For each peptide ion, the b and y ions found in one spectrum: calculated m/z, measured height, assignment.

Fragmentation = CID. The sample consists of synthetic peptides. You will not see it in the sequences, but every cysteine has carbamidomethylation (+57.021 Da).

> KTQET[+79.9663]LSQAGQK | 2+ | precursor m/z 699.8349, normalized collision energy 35
230.150 9 b2
275.171 5 y2
309.664 4 y6(2+)
332.193 21 y3
358.208 9 b3
366.206 2 y7(2+)
391.178 3 b6(2+)
403.230 33 y4
434.694 3 b7(2+)
456.713 6 y8(2+)
487.251 21 b4
498.724 2 b8(2+)
521.234 8 y9(2+)
531.289 22 y5
534.242 11 b9(2+)
562.753 2 b10(2+)
585.264 45 y10(2+)
618.321 100 y6
626.782 43 b11(2+)
635.787 68 y11(2+)
668.265 85 b5
731.405 66 y7
781.349 22 b6
868.381 9 b7
912.419 7 y8
996.440 10 b8
1067.477 13 b9
1124.498 4 b10
1169.520 3 y10
1252.557 26 b11
1270.568 23 y11

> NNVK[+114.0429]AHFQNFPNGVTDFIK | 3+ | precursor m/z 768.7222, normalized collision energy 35
229.093 6 b2
260.197 2 y2
261.650 2 y4(2+)
312.174 2 y5(2+)
328.162 13 b3
390.219 4 y7(2+)
407.265 7 y3
447.240 9 y8(2+)
463.236 2 b7(2+)
495.766 36 y9(2+)
522.292 5 y4
527.265 6 b8(2+)
569.301 13 y10(2+)
570.299 6 b4
584.286 9 b9(2+)
623.340 15 y5
626.322 6 y11(2+)
641.337 9 b5
657.821 50 b10(2+)
690.351 9 y12(2+)
706.347 14 b11(2+)
722.408 11 y6
778.395 6 b6
779.430 15 y7
791.879 6 b13(2+)
832.415 19 y14(2+)
841.413 7 b14(2+)
867.934 18 y15(2+)
891.937 5 b15(2+)
893.473 13 y8
925.464 8 b7
949.451 9 b16(2+)
989.003 50 y16(2+)
990.525 100 y9
1022.985 9 b17(2+)
1038.537 26 y17(2+)
1053.522 5 b8
1079.527 11 b18(2+)
1095.558 5 y18(2+)
1137.594 8 y10
1167.565 5 b9
1251.637 5 y11
1314.634 10 b10

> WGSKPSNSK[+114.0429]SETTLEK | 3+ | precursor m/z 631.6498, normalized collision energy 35
230.121 1 b4(2+)
244.108 5 b2
276.155 8 y2
296.171 2 y5(2+)
331.140 6 b3
379.185 3 b7(2+)
389.239 7 y3
404.208 3 y7(2+)
422.701 1 b8(2+)
459.235 6 b4
490.287 9 y4
525.277 18 y8(2+)
543.770 29 b9(2+)
556.288 5 b5
568.793 31 y9(2+)
587.286 21 b10(2+)
591.335 33 y5
625.815 13 y10(2+)
643.320 5 b6
651.807 8 b11(2+)
669.331 1 y11(2+)
702.331 10 b12(2+)
717.857 47 y12(2+)
720.377 21 y6
752.855 4 b13(2+)
757.363 17 b7
781.905 5 y13(2+)
807.409 100 y7
809.397 19 b14(2+)
825.421 47 y14(2+)
844.395 16 b8
853.931 84 y15(2+)
873.918 28 b15(2+)
1049.547 4 y8
1086.533 1 b9
1136.579 2 y9

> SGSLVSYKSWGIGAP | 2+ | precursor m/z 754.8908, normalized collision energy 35
244.129 3 y3
345.177 2 b4
357.213 2 y4
408.224 1 y8(2+)
414.235 1 y5
444.245 7 b5
531.277 2 b6
576.788 1 b11(2+)
582.806 1 y11(2+)
633.330 7 b12(2+)
639.348 6 y12(2+)
661.841 7 b13(2+)
682.864 15 y13(2+)
687.346 5 y7
694.341 4 b7
697.359 100 b14(2+)
711.375 4 y14(2+)
815.441 5 y8
822.436 10 b8
909.468 2 b9
978.504 5 y9
1065.536 12 y10
1095.547 6 b10
1152.568 4 b11
1164.605 2 y11
1265.652 17 b12
1322.674 3 b13
1393.711 9 b14

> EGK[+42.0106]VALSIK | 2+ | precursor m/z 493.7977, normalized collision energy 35
147.113 3 y1
260.197 5 y2
347.229 40 y3
357.177 10 b3
400.766 8 y7(2+)
420.745 2 b8(2+)
429.276 3 y8(2+)
456.245 6 b4
460.313 26 y4
527.282 1 b5
531.350 100 y5
630.419 33 y6
640.366 2 b6
727.398 2 b7
800.524 1 y7
840.483 2 b8

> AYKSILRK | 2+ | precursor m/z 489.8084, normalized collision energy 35
147.113 4 y1
235.108 7 b2
303.214 5 y2
308.711 5 y5(2+)
338.705 1 b6(2+)
363.203 19 b3
372.758 60 y6(2+)
416.298 37 y3
450.235 12 b4
454.290 21 y7(2+)
529.382 18 y4
563.319 4 b5
616.414 100 y5
676.403 4 b6
744.509 20 y6
832.504 13 b7

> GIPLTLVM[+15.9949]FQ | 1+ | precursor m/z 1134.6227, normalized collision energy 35
441.180 10 y3
482.297 9 b5
540.249 18 y4
595.381 18 b6
653.333 5 y5
694.450 49 b7
754.380 15 y6
841.485 47 b8
964.517 66 y8
988.554 100 b9

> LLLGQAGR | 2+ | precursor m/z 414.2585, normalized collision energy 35
227.175 40 b2
232.140 2 y2
301.174 11 y6(2+)
303.178 4 y3
340.259 10 b3
357.716 2 y7(2+)
397.281 3 b4
431.236 3 y4
488.258 30 y5
525.340 2 b5
596.377 1 b6
601.342 100 y6
714.426 3 y7

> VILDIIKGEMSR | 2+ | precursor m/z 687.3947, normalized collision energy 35
213.160 10 b2
326.244 21 b3
441.271 5 b4
522.234 2 y4
524.776 2 y9(2+)
554.355 31 b5
556.823 6 b10(2+)
579.255 5 y5
581.318 40 y10(2+)
600.339 3 b11(2+)
637.860 19 y11(2+)
667.439 48 b6
707.350 100 y6
820.435 34 y7
1048.546 37 y9
1161.630 23 y10

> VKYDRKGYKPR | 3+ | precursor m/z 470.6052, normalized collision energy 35
228.171 4 b2
272.172 1 y2
310.679 3 y5(2+)
374.727 1 y6(2+)
391.234 2 b3
395.732 4 b6(2+)
400.267 2 y3
424.243 1 b7(2+)
452.777 25 y7(2+)
506.261 4 b4
510.291 9 y8(2+)
563.330 3 y4
569.822 3 b9(2+)
591.823 100 y9(2+)
620.352 5 y5
655.870 18 y10(2+)
748.446 1 y6
790.457 1 b6

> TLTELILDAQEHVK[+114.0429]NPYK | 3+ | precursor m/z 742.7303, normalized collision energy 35
316.187 1 b3
407.229 1 y3
445.229 2 b4
500.272 2 y7(2+)
521.272 1 y4
558.313 4 b5
564.793 1 y8(2+)
628.823 3 y9(2+)
664.341 10 y10(2+)
671.397 19 b6
682.856 1 b12(2+)
721.855 19 y11(2+)
763.410 2 y5
778.397 36 y12(2+)
784.482 2 b7
834.939 31 y13(2+)
853.460 1 b14(2+)
891.481 19 y14(2+)
899.508 2 b8
956.002 10 y15(2+)
999.537 1 y7
1006.526 100 y16(2+)
1040.539 2 b17(2+)

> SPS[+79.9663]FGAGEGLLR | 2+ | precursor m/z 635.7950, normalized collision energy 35
185.092 6 b2
288.203 16 y2
322.690 2 y6(2+)
352.090 4 b3
358.208 2 y7(2+)
386.719 5 y8(2+)
401.287 27 y3
458.309 47 y4
460.253 8 y9(2+)
499.159 7 b4
543.753 17 y10(2+)
556.180 11 b5
587.351 100 y5
592.279 33 y11(2+)
627.217 55 b6
644.373 57 y6
684.239 2 b7
715.410 50 y7
772.431 77 y8
813.281 10 b8
870.303 3 b9
919.500 36 y9
983.387 2 b10
1086.498 10 y10
1096.471 4 b11